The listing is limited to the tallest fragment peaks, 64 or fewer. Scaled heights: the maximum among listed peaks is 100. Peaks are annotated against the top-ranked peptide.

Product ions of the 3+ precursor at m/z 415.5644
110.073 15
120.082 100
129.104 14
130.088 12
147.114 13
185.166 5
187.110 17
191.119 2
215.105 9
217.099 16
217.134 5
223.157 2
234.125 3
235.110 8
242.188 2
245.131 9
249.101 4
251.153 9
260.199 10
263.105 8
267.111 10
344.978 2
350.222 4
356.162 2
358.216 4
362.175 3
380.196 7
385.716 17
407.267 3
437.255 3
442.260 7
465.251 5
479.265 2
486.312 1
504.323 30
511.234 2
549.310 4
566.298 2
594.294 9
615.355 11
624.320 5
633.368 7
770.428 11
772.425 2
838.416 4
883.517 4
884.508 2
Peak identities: y1 +K at 147.114, y2 +L at 260.199, y3 +F at 407.267, y4 +P at 504.323, y5 +E at 633.368, y6 +H at 770.428, y6 2+ at 385.716, y7 +L at 883.517, y7 2+ at 442.260, y9 2+ +DV at 549.310, b2 +FD at 263.105, b3 +V at 362.175, b7 at 838.416, y1-H2O at 129.104, y1-NH3 at 130.088, y2-H2O at 242.188, y4-H2O at 486.312, y5-H2O at 615.355, a2 at 235.110, DV-CO internal at 187.110, DV internal at 215.105, PF-CO internal at 217.134, LH-CO internal at 223.157, PF internal at 245.131, HE-H2O internal at 249.101, LH internal at 251.153, HE internal at 267.111, VLH internal at 350.222, PFL internal at 358.216, LHE internal at 380.196, DVLH internal at 465.251, VLHE internal at 479.265, HEPF internal at 511.234, Imm-H at 110.073, Imm-F at 120.082
Putative peptide: FDVLHEPFLK, 99%
Chemical formula: C61H89N13O15
Error: +9.0 ppm
Matched intensity: 88%
Cleavages seen: 9 of 9
Source protein: DNA excision repair protein ERCC-1 (ERCC1, P07992)
Protein positions: 286-295
Taxon: Homo sapiens
Neutral mass: 1243.671 Da

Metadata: Sampled organism(s): Homo sapiens. Note that fragmentation was by HCD.